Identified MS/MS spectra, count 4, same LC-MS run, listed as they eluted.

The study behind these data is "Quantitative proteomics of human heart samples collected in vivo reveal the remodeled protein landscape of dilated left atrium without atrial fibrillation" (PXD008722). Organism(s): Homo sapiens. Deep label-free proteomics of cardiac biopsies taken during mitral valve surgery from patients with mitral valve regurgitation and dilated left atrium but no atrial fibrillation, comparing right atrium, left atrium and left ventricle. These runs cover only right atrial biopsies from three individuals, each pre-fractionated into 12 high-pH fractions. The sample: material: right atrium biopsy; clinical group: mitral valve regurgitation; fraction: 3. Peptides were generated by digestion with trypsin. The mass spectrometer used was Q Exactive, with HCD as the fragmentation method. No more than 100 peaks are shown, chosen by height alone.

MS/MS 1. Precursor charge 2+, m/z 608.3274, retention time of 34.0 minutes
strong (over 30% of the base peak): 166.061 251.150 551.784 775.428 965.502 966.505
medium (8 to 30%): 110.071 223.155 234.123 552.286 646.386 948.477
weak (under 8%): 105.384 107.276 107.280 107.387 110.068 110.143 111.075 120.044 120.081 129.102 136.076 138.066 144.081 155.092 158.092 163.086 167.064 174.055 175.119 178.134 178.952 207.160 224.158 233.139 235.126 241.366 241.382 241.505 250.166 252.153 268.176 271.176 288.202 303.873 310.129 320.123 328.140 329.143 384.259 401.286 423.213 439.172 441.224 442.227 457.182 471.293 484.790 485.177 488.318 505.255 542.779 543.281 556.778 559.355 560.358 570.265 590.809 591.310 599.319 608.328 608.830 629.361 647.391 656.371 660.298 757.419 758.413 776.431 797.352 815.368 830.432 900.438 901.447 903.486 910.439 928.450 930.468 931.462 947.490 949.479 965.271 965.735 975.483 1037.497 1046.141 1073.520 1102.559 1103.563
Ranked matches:
- IHW(+3.99)ESASLLR (90%)
Share of listed intensity explained: 80%; Measured neutral mass: 1214.640 Da
Peak labels: {"175.119": "y1", "288.202": "y2", "401.286": "y3", "488.318": "y4", "559.355": "y5", "646.386": "y6", "775.428": "y7", "965.502": "y8", "1102.559": "y9", "551.784": "y9^2", "251.150": "b2", "441.224": "b3", "570.265": "b4", "815.368": "b7", "928.450": "b8", "158.092": "y1-NH3", "271.176": "y2-NH3", "384.259": "y3-NH3", "471.293": "y4-NH3", "629.361": "y6-NH3", "757.419": "y7-H2O", "947.490": "y8-H2O", "948.477": "y8-NH3", "542.779": "y9-H2O^2", "233.139": "b2-H2O", "423.213": "b3-H2O", "797.352": "b7-H2O", "910.439": "b8-H2O", "223.155": "a2", "599.319": "precursor-H2O^2", "608.328": "precursor^2", "320.123": "int. W(+3.99)E", "328.140": "int. HW(+3.99)", "439.172": "int. HW(+3.99)E-H2O", "457.182": "int. HW(+3.99)E", "110.071": "imm H", "111.075": "imm H 13C", "224.158": "a2 13C", "252.153": "b2 13C", "329.143": "int. HW(+3.99) 13C", "442.227": "b3 13C", "543.281": "y9-H2O^2 13C", "552.286": "y9^2 13C", "560.358": "y5 13C", "608.830": "precursor^2 13C", "647.391": "y6 13C", "776.431": "y7 13C", "949.479": "y8-NH3 13C", "966.505": "y8 13C", "1103.563": "y9 13C"}

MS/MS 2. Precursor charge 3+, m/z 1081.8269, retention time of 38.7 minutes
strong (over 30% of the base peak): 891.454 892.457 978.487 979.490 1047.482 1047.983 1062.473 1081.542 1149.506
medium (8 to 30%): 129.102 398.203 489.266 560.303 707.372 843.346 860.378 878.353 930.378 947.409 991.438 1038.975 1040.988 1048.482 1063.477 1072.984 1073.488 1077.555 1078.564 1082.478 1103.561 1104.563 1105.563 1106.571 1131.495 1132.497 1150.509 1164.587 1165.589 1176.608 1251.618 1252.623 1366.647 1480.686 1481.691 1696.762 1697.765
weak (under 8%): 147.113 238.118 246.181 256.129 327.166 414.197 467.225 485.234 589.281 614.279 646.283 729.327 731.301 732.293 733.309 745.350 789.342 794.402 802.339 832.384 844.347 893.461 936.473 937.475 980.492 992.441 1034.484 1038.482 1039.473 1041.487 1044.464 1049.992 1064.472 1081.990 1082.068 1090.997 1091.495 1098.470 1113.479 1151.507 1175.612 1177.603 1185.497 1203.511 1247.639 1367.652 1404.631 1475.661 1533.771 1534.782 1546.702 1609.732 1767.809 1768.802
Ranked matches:
- TTKEEC(+57.02)ELASPGTAASENDSSVSPSFANEVK isolated at M+1 (99%)
Share of listed intensity explained: 73%; Measured neutral mass: 3242.459 Da (M+1 peak)
Peak labels: {"147.113": "y1", "246.181": "y2", "489.266": "y4", "560.303": "y5", "707.372": "y6", "794.402": "y7", "891.454": "y8", "978.487": "y9", "1077.555": "y10", "1164.587": "y11", "1251.618": "y12", "1366.647": "y13", "1480.686": "y14", "1609.732": "y15", "1696.762": "y16", "1767.809": "y17", "1047.482": "y21^2", "1090.997": "y22^2", "589.281": "b5", "878.353": "b7", "991.438": "b8", "1062.473": "b9", "1149.506": "b10", "1404.631": "b13", "1475.661": "b14", "1546.702": "b15", "129.102": "y1-H2O", "1038.482": "y21-H2O^2", "731.301": "b6-H2O", "1044.464": "b9-H2O", "1131.495": "b10-H2O", "729.327": "b14-H2O^2", "1034.484": "a9", "238.118": "int. ASP-H2O", "256.129": "int. ASP", "327.166": "int. PGTA", "398.203": "int. PGTAA", "414.197": "int. ANEV", "485.234": "int. PGTAAS", "646.283": "int. PSFANE", "892.457": "y8 13C", "893.461": "y8 13C2", "979.490": "y9 13C", "980.492": "y9 13C2", "992.441": "b8 13C", "1047.983": "y21^2 13C", "1048.482": "y21^2 13C2", "1063.477": "b9 13C", "1064.472": "b9 13C2", "1078.564": "y10 13C", "1091.495": "y22^2 13C", "1132.497": "b10-H2O 13C", "1150.509": "b10 13C", "1151.507": "b10 13C2", "1165.589": "y11 13C", "1252.623": "y12 13C", "1367.652": "y13 13C", "1481.691": "y14 13C", "1697.765": "y16 13C", "1768.802": "y17 13C"}

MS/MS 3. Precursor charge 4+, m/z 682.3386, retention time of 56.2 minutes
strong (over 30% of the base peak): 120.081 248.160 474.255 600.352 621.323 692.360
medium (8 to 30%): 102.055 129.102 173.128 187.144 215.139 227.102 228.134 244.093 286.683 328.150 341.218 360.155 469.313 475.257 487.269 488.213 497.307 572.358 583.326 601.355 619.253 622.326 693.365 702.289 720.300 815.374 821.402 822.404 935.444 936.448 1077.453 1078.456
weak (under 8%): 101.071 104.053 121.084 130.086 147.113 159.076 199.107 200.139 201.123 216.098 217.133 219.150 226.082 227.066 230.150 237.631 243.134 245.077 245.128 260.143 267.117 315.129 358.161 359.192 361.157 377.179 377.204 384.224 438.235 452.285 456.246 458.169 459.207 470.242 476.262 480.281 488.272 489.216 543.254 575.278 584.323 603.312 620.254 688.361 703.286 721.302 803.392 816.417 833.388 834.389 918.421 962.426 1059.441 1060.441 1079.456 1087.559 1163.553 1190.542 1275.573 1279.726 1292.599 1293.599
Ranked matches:
- MKNLIPFDQMTIEDLNEAFPETK isolated at M+2 (99%)
Share of listed intensity explained: 80%; Measured neutral mass: 2725.325 Da (M+2 peak)
Peak labels: {"147.113": "y1", "248.160": "y2", "377.204": "y3", "474.255": "y4", "237.631": "y4^2", "621.323": "y5", "692.360": "y6", "821.402": "y7", "935.444": "y8", "1163.553": "y10", "1292.599": "y11", "260.143": "b2", "487.269": "b4", "600.352": "b5", "1087.559": "b9", "129.102": "y1-H2O", "130.086": "y1-NH3", "230.150": "y2-H2O", "359.192": "y3-H2O", "456.246": "y4-H2O", "603.312": "y5-H2O", "803.392": "y7-H2O", "918.421": "y8-NH3", "1275.573": "y11-NH3", "470.242": "b4-NH3", "583.326": "b5-NH3", "572.358": "a5", "187.144": "int. TI-CO", "199.107": "int. PE-CO", "200.139": "int. NL-CO", "215.139": "int. TI", "216.098": "int. DQ-CO", "217.133": "int. PF-CO", "227.066": "int. ED-H2O", "227.102": "int. PE", "228.134": "int. NL", "243.134": "int. IE", "244.093": "int. DQ", "245.077": "int. ED", "245.128": "int. PF", "315.129": "int. NEA", "328.150": "int. PET", "341.218": "int. NLI", "358.161": "int. IED", "360.155": "int. PFD", "459.207": "int. TIED", "469.313": "int. KNLI", "488.213": "int. PFDQ", "619.253": "int. PFDQM", "720.300": "int. PFDQMT", "101.071": "imm Q", "102.055": "imm E", "104.053": "imm M", "120.081": "imm F", "121.084": "imm F 13C", "361.157": "int. PFD 13C", "475.257": "y4 13C", "476.262": "y4 13C2", "488.272": "b4 13C", "489.216": "int. PFDQ 13C", "584.323": "b5-NH3 13C", "601.355": "b5 13C", "620.254": "int. PFDQM 13C", "622.326": "y5 13C", "693.365": "y6 13C", "721.302": "int. PFDQMT 13C", "822.404": "y7 13C", "936.448": "y8 13C", "1293.599": "y11 13C"}

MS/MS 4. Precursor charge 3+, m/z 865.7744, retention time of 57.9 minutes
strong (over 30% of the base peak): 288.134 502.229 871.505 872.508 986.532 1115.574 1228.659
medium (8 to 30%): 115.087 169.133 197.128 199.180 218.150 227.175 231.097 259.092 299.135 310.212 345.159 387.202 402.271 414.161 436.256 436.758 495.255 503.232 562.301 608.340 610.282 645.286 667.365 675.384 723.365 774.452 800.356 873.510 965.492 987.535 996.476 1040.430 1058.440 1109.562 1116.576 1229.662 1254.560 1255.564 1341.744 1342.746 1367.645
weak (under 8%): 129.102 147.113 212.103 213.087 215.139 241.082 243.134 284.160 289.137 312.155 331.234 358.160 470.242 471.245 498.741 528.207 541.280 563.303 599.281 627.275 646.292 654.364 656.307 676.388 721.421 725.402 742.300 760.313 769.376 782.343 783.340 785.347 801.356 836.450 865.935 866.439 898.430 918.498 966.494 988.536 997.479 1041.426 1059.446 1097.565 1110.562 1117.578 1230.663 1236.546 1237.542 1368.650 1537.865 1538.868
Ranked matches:
- EEPW(+3.99)VDPNSPVLLEDPVLC(+57.02)ALAK (90%)
Share of listed intensity explained: 86%; Measured neutral mass: 2594.301 Da
Peak labels: {"147.113": "y1", "218.150": "y2", "331.234": "y3", "402.271": "y4", "562.301": "y5", "675.384": "y6", "774.452": "y7", "871.505": "y8", "436.256": "y8^2", "986.532": "y9", "1115.574": "y10", "1228.659": "y11", "1341.744": "y12", "1537.865": "y14", "918.498": "y17^2", "259.092": "b2", "645.286": "b5", "760.313": "b6", "1058.440": "b9", "1254.560": "b11", "1367.645": "b12", "129.102": "y1-H2O", "1097.565": "y10-H2O", "241.082": "b2-H2O", "528.207": "b4-H2O", "627.275": "b5-H2O", "742.300": "b6-H2O", "1040.430": "b9-H2O", "1236.546": "b11-H2O", "231.097": "a2", "169.133": "int. PV-CO", "197.128": "int. PV", "199.180": "int. LL-CO", "212.103": "int. PN", "213.087": "int. DP", "215.139": "int. LE-CO", "227.175": "int. LL", "243.134": "int. LE", "284.160": "int. SPV", "288.134": "int. PW(+3.99)", "299.135": "int. PNS", "310.212": "int. PVL", "312.155": "int. VDP", "345.159": "int. LC(+57.02)A", "358.160": "int. LED", "387.202": "int. PW(+3.99)V", "414.161": "int. DPNS", "470.242": "int. PVLC(+57.02)", "471.245": "int. LLED", "495.255": "int. PNSPV", "502.229": "int. PW(+3.99)VD", "541.280": "int. PVLC(+57.02)A", "599.281": "int. PW(+3.99)VDP", "608.340": "int. PNSPVL", "654.364": "int. PVLC(+57.02)AL", "667.365": "int. PVLLED", "289.137": "int. PW(+3.99) 13C", "436.758": "y8^2 13C", "503.232": "int. PW(+3.99)VD 13C", "563.303": "y5 13C", "646.292": "b5 13C", "676.388": "y6 13C", "872.508": "y8 13C", "873.510": "y8 13C2", "987.535": "y9 13C", "988.536": "y9 13C2", "1041.426": "b9-H2O 13C", "1059.446": "b9 13C", "1116.576": "y10 13C", "1117.578": "y10 13C2", "1229.662": "y11 13C", "1230.663": "y11 13C2", "1237.542": "b11-H2O 13C", "1255.564": "b11 13C", "1342.746": "y12 13C", "1368.650": "b12 13C", "1538.868": "y14 13C"}